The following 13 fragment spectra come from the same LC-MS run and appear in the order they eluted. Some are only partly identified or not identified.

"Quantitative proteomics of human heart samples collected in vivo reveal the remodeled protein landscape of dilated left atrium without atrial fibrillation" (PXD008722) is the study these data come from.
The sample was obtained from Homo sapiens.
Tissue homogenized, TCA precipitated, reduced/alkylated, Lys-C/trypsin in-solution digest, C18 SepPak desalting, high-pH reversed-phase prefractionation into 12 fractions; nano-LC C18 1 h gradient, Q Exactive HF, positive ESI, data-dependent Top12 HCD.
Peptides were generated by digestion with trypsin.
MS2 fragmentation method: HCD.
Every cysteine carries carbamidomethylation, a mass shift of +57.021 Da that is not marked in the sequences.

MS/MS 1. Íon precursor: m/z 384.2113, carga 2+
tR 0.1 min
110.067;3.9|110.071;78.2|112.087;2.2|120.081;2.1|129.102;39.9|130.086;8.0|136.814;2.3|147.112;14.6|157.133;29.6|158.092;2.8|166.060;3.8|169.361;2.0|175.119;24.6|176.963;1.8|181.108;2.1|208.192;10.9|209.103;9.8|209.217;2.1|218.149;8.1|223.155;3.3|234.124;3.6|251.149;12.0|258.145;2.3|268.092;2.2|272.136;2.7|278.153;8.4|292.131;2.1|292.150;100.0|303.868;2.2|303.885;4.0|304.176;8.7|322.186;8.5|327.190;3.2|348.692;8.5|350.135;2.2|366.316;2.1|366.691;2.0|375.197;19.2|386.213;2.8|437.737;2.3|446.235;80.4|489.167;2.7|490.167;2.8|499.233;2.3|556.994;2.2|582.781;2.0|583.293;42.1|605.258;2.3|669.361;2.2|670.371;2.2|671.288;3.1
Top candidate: ALHAAER, probability 0.85
Mods: none
Precursor error: -0.7 ppm
Protein: Multiple PDZ domain protein (MPDZ, O75970)
Fragment annotation: {"H immonium": 110.071, "R-NH3 immonium": 112.087, "a(2)": 157.133, "y(1)-NH3": 158.092, "y(1)": 175.119, "internal HA-CO": 181.108, "internal HA": 209.103, "internal LH-CO": 223.155, "internal LH": 251.149, "y(5)++": 292.150, "b(3)-H2O": 304.176, "b(3)": 322.186, "y(6)++": 348.692, "y(3)": 375.197, "y(4)": 446.235, "y(5)": 583.293}

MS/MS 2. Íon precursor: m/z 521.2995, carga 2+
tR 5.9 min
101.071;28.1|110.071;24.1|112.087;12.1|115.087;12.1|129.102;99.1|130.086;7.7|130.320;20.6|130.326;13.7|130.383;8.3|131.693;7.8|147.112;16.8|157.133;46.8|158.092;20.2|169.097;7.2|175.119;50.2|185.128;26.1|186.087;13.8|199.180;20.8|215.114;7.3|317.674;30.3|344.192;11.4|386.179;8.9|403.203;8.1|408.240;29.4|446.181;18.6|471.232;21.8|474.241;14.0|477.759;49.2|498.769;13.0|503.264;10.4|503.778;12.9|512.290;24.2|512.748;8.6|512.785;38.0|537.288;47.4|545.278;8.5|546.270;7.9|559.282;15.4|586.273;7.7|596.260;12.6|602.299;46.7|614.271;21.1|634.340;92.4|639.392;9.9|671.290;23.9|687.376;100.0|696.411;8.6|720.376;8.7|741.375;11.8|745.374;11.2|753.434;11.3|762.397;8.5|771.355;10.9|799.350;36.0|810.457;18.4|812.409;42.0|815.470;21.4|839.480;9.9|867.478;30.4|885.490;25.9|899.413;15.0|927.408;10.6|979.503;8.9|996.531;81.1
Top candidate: EKPKRNGGR, probability 0.50
Fragment annotation: {"R-NH3 immonium": 112.087, "y(1)-NH3": 158.092, "y(1)": 175.119, "y(2)-NH3": 215.114, "y(4)-NH3": 386.179, "y(4)": 403.203, "precursor-H2O++": 512.290, "precursor-NH3++": 512.785, "b(5)": 639.392, "b(6)": 753.434, "b(7)": 810.457, "a(8)": 839.480, "b(8)": 867.478}

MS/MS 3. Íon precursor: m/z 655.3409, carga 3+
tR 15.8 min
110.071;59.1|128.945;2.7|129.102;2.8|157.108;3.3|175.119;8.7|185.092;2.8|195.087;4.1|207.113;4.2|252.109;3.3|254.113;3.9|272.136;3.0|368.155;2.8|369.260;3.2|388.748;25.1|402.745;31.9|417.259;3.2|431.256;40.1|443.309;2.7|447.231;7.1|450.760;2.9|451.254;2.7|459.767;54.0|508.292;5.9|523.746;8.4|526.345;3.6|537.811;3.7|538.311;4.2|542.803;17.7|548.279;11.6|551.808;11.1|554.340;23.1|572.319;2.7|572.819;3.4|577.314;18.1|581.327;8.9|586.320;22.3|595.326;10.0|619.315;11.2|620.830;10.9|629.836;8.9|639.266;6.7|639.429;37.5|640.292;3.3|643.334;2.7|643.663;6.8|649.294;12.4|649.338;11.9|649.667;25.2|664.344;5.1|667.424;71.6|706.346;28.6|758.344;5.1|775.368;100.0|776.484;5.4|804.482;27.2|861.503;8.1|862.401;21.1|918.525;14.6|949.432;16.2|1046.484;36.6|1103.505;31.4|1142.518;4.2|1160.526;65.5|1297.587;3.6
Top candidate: not identified

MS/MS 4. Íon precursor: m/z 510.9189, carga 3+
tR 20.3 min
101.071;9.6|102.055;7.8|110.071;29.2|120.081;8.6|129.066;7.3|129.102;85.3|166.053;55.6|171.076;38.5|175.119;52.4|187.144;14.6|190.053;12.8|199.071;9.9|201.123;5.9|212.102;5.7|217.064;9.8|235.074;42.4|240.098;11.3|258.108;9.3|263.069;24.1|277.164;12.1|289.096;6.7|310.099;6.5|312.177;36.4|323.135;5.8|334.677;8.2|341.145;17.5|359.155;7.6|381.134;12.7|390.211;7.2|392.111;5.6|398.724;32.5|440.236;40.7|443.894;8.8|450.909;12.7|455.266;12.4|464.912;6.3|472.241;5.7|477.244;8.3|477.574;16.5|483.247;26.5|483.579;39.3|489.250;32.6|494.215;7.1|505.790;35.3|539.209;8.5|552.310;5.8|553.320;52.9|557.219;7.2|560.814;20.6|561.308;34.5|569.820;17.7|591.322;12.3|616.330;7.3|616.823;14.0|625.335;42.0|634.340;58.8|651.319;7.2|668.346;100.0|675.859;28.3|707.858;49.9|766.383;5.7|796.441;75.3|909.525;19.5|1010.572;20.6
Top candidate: unknown

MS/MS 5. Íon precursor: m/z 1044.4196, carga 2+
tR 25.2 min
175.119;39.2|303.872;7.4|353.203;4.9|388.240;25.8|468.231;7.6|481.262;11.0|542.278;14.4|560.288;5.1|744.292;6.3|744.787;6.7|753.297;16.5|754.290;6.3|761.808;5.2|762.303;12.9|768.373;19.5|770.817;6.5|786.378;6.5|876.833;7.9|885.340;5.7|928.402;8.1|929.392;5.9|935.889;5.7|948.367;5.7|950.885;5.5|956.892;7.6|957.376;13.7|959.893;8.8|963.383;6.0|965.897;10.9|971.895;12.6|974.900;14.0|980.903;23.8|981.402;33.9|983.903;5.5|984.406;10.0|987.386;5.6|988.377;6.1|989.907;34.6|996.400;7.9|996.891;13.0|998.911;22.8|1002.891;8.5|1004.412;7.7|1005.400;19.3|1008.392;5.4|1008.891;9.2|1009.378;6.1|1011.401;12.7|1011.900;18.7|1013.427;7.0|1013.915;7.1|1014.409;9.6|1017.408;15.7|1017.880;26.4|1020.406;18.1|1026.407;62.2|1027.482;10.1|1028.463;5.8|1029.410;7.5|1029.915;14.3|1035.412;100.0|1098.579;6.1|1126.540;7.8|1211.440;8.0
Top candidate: unassigned

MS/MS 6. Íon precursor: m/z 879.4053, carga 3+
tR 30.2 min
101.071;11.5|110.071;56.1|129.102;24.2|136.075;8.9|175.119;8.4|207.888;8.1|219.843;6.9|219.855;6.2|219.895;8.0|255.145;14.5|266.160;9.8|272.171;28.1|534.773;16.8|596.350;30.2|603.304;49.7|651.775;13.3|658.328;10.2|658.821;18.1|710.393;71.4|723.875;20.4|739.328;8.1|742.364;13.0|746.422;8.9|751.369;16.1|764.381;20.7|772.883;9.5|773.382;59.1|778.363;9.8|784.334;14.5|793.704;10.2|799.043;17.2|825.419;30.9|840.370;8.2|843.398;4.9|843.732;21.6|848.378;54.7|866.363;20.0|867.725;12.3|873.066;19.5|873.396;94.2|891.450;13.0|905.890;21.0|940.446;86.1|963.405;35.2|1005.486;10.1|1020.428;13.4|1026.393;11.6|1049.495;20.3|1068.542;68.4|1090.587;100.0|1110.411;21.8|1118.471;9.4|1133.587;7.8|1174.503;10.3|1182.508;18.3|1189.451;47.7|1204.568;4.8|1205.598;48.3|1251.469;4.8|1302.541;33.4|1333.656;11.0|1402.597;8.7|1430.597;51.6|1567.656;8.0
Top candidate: unidentified

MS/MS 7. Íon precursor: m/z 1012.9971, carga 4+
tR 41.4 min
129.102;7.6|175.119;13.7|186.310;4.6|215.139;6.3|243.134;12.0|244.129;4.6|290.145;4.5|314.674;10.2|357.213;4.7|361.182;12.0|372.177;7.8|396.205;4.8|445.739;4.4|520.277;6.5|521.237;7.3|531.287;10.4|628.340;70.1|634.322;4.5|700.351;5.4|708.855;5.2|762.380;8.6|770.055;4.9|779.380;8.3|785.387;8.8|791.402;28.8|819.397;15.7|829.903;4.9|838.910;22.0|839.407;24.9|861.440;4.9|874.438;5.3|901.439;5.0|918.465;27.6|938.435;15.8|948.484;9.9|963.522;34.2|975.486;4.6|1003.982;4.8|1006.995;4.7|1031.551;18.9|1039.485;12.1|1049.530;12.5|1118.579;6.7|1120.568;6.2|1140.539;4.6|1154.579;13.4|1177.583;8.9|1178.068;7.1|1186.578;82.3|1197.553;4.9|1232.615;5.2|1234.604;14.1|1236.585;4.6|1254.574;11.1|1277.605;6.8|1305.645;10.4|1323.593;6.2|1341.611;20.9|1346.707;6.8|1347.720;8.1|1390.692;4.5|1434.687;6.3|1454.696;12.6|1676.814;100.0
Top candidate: unknown

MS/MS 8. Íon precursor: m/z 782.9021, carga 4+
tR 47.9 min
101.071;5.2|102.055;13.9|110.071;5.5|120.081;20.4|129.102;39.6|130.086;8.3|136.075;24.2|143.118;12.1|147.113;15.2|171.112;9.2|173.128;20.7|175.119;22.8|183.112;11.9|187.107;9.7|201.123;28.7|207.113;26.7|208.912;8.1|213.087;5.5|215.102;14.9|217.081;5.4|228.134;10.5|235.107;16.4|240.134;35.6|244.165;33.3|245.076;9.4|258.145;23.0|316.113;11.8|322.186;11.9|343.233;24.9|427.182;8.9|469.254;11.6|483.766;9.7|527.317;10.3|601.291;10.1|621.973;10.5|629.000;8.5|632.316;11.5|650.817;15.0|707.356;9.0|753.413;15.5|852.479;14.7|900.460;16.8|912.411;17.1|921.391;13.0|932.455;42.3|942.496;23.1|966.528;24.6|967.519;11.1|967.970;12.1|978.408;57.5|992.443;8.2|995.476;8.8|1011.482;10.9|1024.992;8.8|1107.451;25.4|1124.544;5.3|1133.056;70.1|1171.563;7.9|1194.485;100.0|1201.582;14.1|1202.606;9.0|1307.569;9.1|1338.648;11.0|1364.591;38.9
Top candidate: no reliable match

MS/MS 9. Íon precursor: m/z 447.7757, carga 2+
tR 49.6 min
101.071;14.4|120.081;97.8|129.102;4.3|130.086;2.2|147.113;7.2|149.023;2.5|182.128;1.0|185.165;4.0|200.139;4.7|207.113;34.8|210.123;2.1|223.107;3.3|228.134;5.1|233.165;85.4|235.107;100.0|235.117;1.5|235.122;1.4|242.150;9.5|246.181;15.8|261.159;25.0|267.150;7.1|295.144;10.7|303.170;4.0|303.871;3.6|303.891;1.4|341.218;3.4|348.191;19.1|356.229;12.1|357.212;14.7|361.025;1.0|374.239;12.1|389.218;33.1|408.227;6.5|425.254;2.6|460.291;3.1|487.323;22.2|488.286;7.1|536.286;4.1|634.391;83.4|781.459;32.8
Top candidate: LFFLQVK, probability 0.95
Mods: none
Precursor error: -0.7 ppm
Fragment annotation: {"Q immonium": 101.071, "F immonium": 120.081, "y(1)-H2O": 129.102, "y(1)-NH3": 130.086, "y(1)": 147.113, "internal QV-CO": 200.139, "internal QV": 228.134, "a(2)": 233.165, "internal LQ": 242.150, "y(2)": 246.181, "b(2)": 261.159, "internal FF-CO": 267.150, "internal FF": 295.144, "internal LQV": 341.218, "y(3)-H2O": 356.229, "y(3)-NH3": 357.212, "y(3)": 374.239, "internal FLQ": 389.218, "b(3)": 408.227, "y(4)": 487.323, "internal FLQV": 488.286, "internal FFLQ": 536.286, "y(5)": 634.391, "y(6)": 781.459}

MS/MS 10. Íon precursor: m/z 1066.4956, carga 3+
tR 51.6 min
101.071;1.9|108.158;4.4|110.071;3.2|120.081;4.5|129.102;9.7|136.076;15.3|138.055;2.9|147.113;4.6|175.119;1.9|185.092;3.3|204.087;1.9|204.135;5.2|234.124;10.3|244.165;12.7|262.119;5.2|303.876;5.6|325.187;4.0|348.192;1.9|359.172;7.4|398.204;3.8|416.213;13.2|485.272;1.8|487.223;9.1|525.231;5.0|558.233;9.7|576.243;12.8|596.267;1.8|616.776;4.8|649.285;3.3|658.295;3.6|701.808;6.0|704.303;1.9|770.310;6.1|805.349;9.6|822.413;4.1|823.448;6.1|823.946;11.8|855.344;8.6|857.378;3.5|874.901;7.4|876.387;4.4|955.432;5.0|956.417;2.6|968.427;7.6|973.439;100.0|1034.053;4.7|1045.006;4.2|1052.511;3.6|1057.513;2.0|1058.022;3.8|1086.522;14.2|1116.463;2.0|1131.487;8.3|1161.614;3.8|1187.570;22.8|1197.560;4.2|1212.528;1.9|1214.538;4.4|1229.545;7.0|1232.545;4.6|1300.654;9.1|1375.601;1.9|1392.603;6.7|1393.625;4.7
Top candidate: none found

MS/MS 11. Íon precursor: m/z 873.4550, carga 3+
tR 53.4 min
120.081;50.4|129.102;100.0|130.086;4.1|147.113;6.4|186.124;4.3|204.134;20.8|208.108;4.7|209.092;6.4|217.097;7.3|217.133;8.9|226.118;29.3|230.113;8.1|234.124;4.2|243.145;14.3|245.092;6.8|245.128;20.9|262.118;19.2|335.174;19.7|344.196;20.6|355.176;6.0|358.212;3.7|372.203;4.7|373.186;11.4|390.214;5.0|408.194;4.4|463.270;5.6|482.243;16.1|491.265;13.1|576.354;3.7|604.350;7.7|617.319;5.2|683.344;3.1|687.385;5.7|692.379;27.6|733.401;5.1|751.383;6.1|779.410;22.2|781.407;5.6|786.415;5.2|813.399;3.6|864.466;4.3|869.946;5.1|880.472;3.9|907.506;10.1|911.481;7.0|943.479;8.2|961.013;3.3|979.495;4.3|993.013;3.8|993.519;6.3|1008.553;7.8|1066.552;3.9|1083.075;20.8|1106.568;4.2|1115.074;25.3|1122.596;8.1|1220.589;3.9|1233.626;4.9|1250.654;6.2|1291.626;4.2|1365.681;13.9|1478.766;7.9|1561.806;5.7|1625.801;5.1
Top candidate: unidentified

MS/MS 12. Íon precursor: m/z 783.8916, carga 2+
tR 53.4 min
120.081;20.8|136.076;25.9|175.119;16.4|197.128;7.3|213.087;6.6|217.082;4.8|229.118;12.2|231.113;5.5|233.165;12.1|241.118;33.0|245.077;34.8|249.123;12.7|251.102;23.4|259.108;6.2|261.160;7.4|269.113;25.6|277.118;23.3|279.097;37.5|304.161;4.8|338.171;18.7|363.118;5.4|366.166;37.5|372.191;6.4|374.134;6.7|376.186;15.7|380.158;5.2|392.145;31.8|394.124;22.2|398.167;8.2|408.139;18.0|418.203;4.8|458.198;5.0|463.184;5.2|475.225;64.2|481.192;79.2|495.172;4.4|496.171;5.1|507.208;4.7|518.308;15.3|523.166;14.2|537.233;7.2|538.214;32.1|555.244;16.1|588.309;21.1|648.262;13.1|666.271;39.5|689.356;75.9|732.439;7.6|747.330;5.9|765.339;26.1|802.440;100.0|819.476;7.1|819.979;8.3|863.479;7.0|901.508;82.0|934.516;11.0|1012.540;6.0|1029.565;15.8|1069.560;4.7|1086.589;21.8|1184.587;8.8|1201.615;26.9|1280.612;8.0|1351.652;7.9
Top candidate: not identified

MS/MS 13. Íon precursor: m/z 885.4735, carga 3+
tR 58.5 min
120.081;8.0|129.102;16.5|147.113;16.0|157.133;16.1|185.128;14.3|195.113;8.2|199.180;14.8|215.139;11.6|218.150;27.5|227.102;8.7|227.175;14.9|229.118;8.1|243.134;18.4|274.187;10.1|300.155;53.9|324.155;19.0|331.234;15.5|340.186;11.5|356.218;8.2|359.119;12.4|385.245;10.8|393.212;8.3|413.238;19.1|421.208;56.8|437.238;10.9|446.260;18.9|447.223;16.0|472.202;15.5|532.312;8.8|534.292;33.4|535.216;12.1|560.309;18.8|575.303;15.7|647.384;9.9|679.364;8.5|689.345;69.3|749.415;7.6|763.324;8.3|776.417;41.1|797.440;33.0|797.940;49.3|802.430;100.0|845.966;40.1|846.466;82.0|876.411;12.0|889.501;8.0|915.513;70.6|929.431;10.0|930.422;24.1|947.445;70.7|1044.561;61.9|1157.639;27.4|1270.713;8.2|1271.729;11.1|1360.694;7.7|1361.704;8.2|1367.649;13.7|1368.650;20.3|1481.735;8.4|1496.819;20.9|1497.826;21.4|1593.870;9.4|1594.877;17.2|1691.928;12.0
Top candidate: none found